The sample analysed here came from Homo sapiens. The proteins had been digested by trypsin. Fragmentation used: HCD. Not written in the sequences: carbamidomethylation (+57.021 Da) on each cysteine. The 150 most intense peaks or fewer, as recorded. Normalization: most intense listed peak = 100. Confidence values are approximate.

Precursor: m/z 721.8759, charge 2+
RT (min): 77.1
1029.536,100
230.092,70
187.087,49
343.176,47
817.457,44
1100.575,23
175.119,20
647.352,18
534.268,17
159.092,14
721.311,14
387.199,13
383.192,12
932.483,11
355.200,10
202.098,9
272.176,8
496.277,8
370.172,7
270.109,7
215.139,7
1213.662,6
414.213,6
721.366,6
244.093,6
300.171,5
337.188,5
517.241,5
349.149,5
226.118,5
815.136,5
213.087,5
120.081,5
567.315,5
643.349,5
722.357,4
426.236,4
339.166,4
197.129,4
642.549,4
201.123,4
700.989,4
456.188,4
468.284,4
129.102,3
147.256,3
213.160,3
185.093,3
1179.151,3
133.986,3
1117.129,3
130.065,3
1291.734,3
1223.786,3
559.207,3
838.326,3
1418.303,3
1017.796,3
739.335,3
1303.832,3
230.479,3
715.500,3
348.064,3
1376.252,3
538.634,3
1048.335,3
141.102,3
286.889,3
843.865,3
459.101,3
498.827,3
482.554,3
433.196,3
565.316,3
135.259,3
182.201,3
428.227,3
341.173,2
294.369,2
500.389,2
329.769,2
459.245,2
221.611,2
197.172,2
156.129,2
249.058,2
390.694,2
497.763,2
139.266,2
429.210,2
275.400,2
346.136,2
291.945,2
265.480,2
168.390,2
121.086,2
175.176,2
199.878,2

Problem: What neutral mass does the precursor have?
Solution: Neutral mass = 2 × (m/z − 1.00728) = 1441.737 Da.

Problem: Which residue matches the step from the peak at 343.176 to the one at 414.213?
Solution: The match is alanine (A): gap 71.037, residue mass 71.037.

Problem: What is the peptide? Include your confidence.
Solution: [+43.0058]-WLAPDGLIFPDR 0.99

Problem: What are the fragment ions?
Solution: immonium F at 120.081, immonium W at 159.092, y1 at 175.119, PD-CO internal at 185.093, a1 at 202.098, PD internal at 213.087, b1 at 230.092, PDG internal at 270.109, b2 at 343.176, y3-NH3 at 370.172, PDGL internal at 383.192, y3 at 387.199, b3 at 414.213, PDGLI internal at 496.277, y4-NH3 at 517.241, y4 at 534.268, PDGLIF internal at 643.349, y5 at 647.352, y7 at 817.457, y8 at 932.483, y9 at 1029.536, y10 at 1100.575, y11 at 1213.662

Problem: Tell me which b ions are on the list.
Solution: b1, b2 and b3.

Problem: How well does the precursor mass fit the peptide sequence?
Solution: The calculated m/z is 721.8750, so the error is +1.3 ppm.

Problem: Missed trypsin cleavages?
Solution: Zero missed sites.

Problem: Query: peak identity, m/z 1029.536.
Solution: The ion y9 gives the peak at m/z 1029.536; it corresponds to the last 9 residues (PDGLIFPDR), charge 1+.